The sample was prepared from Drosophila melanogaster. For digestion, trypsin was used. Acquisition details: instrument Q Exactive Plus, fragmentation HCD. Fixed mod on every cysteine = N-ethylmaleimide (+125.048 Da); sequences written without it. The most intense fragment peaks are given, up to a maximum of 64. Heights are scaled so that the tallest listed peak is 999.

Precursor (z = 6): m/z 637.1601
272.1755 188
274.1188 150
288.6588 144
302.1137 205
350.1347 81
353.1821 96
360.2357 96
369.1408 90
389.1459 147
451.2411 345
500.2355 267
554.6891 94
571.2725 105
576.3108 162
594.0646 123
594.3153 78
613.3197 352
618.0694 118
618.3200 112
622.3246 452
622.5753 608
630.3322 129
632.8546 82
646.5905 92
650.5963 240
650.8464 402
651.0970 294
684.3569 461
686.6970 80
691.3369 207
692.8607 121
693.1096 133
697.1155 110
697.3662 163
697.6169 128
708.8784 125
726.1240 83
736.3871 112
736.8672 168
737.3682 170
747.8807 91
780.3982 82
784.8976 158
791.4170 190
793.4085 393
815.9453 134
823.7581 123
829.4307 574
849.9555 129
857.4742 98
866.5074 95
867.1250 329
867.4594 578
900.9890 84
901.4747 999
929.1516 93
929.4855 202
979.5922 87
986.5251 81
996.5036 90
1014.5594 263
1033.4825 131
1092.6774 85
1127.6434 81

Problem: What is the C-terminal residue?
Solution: R, arginine.

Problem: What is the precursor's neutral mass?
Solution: Evaluating 6 × (m/z − 1.00728) gives 3816.917 Da.

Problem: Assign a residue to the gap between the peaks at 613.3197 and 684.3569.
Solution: The residue matching the gap of 71.0372 is alanine (A), residue mass 71.0371.

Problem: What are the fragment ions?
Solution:
y3	360.2357
y5	576.3108
y5(2+)	288.6588
y6	691.3369
y8	901.4747
y8(2+)	451.2411
y9	1014.5594
y10	1127.6434
y11(2+)	632.8546
y18(3+)	686.6970
y21(3+)	791.4170
y22(3+)	829.4307
y23(3+)	867.1250
y24(3+)	929.1516
y26(3+)	996.5036
b4	500.2355
b5	613.3197
b6	684.3569
b9	1033.4825
internal-FSD	350.1347
internal-SDW	389.1459
y23(3+) M+1	867.4594
y24(3+) M+1	929.4855

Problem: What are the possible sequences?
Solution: LEEQLAFSDWINSNLGHDKDLQHLLPIDSEGKR (99%)

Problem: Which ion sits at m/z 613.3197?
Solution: For m/z 613.3197, the assignment is b5: the first 5 residues (LEEQL), charge 1+.